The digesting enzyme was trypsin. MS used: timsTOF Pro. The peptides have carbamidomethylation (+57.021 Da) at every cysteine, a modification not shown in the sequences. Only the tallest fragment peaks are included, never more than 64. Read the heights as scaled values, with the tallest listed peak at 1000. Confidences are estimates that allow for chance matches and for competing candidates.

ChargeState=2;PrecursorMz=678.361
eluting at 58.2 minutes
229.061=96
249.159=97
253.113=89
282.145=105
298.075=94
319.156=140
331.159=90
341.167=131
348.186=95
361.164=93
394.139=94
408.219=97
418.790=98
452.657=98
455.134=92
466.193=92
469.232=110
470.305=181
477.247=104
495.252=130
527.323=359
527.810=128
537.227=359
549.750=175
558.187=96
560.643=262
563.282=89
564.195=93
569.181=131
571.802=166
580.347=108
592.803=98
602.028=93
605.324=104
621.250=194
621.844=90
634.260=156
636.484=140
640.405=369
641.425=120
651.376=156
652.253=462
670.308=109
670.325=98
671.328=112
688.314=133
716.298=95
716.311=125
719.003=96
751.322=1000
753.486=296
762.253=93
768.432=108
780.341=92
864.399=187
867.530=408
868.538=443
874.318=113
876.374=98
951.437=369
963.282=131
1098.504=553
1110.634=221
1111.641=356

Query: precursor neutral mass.
That works out to 1354.707 Da: (m/z − 1.00728) × 2.

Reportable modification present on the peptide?
No, nothing to report.

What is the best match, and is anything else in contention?
NMGWNLIGPVVR [firm]

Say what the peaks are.
b2-NH3 (229.06), y4 (470.31), y5 (527.32), y6 (640.41), a6 (688.31), b6 (716.31), y7 (753.49), y8 (867.53), y8 isotope (868.54), y10 (1110.63)